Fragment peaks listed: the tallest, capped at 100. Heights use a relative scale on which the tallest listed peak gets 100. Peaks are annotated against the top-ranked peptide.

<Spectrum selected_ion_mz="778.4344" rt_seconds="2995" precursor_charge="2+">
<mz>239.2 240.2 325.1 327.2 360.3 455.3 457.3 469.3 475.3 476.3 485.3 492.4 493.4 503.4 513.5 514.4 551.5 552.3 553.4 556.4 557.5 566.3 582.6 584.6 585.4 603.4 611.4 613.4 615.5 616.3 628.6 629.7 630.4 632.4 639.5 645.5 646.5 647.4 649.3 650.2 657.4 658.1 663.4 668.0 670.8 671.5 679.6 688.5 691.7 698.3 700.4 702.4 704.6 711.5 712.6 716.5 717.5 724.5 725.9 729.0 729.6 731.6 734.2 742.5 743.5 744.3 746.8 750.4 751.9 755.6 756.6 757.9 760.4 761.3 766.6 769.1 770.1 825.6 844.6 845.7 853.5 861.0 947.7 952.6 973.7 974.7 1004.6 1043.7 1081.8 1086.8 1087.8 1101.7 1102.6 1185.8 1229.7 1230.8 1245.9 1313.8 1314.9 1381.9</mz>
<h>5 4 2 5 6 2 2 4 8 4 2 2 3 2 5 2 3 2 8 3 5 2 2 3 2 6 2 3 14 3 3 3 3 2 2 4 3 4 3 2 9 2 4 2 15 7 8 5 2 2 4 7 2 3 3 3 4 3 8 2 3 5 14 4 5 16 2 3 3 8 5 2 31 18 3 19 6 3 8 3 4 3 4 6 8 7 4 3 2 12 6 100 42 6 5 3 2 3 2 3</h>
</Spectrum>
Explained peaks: 731.6: y7; 1004.6: y10; 1101.7: y11; 1229.7: y12; 615.5: y12^2; 679.6: y13^2; 455.3: b4; 825.6: b8; 566.3: y6-H2O; 670.8: y13-H2O^2 or y13-NH3^2; 769.1: p-H2O^2; 1102.6: y11 13C; 1230.8: y12 13C
Candidate peptides:
* VVQKPGSEFAPAGLR: 99%
Mods: none
Theoretical neutral mass: 1554.8518 Da
Precursor error: +1.6 ppm
Explained intensity: 35%
Cleavages seen: 5 of 14
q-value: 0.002
Species: Bacillus subtilis
Neutral mass: 1554.854 Da
Peptide ends: one end was not made by the enzyme

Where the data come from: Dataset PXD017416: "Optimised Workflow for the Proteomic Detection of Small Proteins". The sample originates from Bacillus subtilis subsp. subtilis str. 168. Enzyme used for proteolysis: trypsin. Note that fragmentation was by CID. Expect fragment mass errors of up to 0.5 m/z.